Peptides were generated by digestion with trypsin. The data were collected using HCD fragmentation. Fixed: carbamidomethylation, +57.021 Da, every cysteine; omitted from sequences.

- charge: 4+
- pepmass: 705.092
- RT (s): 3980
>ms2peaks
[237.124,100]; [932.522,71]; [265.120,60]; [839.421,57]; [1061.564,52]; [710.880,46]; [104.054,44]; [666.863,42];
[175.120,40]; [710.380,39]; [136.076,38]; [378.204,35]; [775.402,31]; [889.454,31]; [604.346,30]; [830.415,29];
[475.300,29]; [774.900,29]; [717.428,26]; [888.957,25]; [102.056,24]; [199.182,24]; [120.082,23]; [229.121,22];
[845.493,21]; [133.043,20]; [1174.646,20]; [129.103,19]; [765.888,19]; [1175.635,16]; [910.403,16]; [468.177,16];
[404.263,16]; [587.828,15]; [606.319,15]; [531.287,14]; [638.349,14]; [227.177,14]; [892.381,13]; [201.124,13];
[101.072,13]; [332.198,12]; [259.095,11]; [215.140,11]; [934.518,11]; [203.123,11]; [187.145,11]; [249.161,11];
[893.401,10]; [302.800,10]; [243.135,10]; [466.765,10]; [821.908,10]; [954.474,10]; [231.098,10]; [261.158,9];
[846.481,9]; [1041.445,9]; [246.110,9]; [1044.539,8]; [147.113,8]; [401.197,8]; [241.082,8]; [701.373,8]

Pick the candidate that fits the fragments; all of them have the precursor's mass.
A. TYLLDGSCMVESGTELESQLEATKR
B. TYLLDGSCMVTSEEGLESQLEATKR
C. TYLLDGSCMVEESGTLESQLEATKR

The answer is C, TYLLDGSCMVEESGTLESQLEATKR.

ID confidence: 0.99
Peaks accounted for: 175.120 y1; 404.263 y3; 475.300 y4; 604.346 y5; 717.428 y6; 845.493 y7; 932.522 y8; 466.765 y8^2; 1061.564 y9; 531.287 y9^2; 1174.646 y10; 587.828 y10^2; 638.349 y11^2; 666.863 y12^2; 710.380 y13^2; 774.900 y14^2; 839.421 y15^2; 888.957 y16^2; 954.474 y17^2; 265.120 b2; 378.204 b3; 606.319 b5; 910.403 b8; 1041.445 b9; 1044.539 y9-NH3; 701.373 y13-H2O^2; 765.888 y14-H2O^2; 830.415 y15-H2O^2; 892.381 b8-H2O; 237.124 a2; 187.145 internal-TL-CO; 199.182 internal-LL-CO; 201.124 internal-LD-CO; 215.140 internal-TL; 227.177 internal-LL; 229.121 internal-LD; 231.098 internal-EE-CO; 241.082 internal-EE-H2O; 243.135 internal-LE; 246.110 internal-SGT; 259.095 internal-EE; 101.072 immonium Q; 102.056 immonium E; 104.054 immonium M; 133.043 immonium C(cam); 136.076 immonium Y; 710.880 y13^2 13C; 775.402 y14^2 13C; 889.454 y16^2 13C